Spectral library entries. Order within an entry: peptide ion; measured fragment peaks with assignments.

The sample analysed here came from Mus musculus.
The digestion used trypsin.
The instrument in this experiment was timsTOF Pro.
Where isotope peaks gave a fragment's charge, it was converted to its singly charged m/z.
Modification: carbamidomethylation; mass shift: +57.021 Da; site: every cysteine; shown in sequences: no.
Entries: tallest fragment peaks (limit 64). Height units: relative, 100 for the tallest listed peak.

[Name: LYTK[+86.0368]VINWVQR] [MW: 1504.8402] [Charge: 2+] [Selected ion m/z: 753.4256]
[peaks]
x=228.140 y=3
x=277.156 y=5 <b2>
x=288.203 y=2
x=303.178 y=3 <y2>
x=360.189 y=2 <b3-H2O>
x=387.112 y=2
x=402.246 y=5 <y3>
x=418.260 y=2
x=502.296 y=2
x=507.255 y=2
x=548.312 y=3
x=574.328 y=6 <b4-H2O>
x=583.343 y=3
x=586.288 y=3
x=588.320 y=7 <y4>
x=592.334 y=9 <b4>
x=596.306 y=2
x=615.315 y=3
x=633.367 y=3
x=661.334 y=9
x=663.405 y=3 <a5>
x=673.405 y=6
x=674.396 y=2
x=691.406 y=9 <b5>
x=692.397 y=6
x=702.364 y=21 <y5>
x=730.362 y=4
x=734.413 y=2
x=744.073 y=2
x=750.964 y=3
x=804.484 y=6 <b6>
x=812.670 y=3
x=813.446 y=3
x=815.452 y=34 <y6>
x=832.462 y=2
x=844.485 y=10
x=862.456 y=2
x=879.507 y=3
x=891.495 y=2
x=897.493 y=2 <y7-NH3>
x=914.519 y=21 <y7>
x=957.570 y=3
x=960.575 y=2
x=976.039 y=2
x=994.535 y=2
x=1007.576 y=2
x=1128.651 y=7 <y8>
x=1131.642 y=3
x=1138.600 y=3
x=1180.564 y=2
x=1193.612 y=2
x=1211.680 y=6 <y9-H2O>
x=1229.700 y=21 <y9>
x=1281.723 y=4
x=1375.711 y=3
x=1392.759 y=15 <y10>
x=1403.894 y=2
x=1418.763 y=4
x=1462.778 y=5
x=1487.832 y=16
x=1489.712 y=4
x=1505.842 y=91 <p>
x=1507.766 y=100
x=1509.838 y=10
Posterior probability: 0.90

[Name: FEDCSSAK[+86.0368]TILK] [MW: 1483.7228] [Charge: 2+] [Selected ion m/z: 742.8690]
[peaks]
x=249.124 y=2 <a2>
x=260.199 y=1 <y2>
x=264.150 y=1
x=277.119 y=4 <b2>
x=392.145 y=2 <b3>
x=468.311 y=1
x=474.333 y=2 <y4>
x=503.302 y=1
x=611.209 y=1
x=688.359 y=1
x=688.465 y=3 <y5>
x=702.377 y=1
x=706.864 y=1
x=759.497 y=2 <y6>
x=833.377 y=1
x=846.536 y=1 <y7>
x=862.395 y=1
x=933.562 y=5 <y8>
x=1208.621 y=6 <y10>
x=1309.658 y=1
x=1401.725 y=1
x=1448.713 y=2
x=1467.723 y=4
x=1469.746 y=4
x=1484.741 y=100 <p>
Posterior probability: 0.90